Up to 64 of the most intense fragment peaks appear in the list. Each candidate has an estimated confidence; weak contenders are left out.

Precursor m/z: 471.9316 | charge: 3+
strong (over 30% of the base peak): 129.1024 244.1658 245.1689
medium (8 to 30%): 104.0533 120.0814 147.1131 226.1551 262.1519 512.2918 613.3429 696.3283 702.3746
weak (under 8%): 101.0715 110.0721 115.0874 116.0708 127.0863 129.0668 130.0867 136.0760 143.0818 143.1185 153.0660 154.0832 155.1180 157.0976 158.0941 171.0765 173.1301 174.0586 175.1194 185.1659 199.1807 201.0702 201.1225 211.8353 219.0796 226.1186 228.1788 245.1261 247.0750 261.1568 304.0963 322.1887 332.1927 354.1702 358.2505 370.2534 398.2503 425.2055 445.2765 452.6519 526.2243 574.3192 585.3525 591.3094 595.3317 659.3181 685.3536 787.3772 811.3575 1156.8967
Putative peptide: RAGINTVQELANK
Estimated probability: 99%
Competing matches: n/a
Modifications: none
Formula: C59H104N20O20
Error: -0.4 ppm
Share of listed intensity explained: 25%
Bond coverage: 9 of 12
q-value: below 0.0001
Protein match: DNA-directed RNA polymerase subunit alpha (rpoA, P20429)
Protein's organism: Bacillus subtilis
Observed mass: 1412.773 Da
Order not fixed by the main ion series: R1-I4
Peak labels:
- 101.07: Q immonium
- 129.10: y1-18
- 130.09: y1-17
- 147.11: y1
- 261.16: y2
- 332.19: y3
- 370.25: a4
- 398.25: b4
- 445.28: y4
- 512.29: b5
- 574.32: y5
- 595.33: b6-18
- 613.34: b6
- 685.35: y6-17
- 702.37: y6

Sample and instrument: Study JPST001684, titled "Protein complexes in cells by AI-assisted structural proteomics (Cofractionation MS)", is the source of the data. Material from Bacillus subtilis subsp. subtilis str. 168 was analysed. Experimental condition: strain: 168. The protease here was trypsin. Acquired on Q Exactive.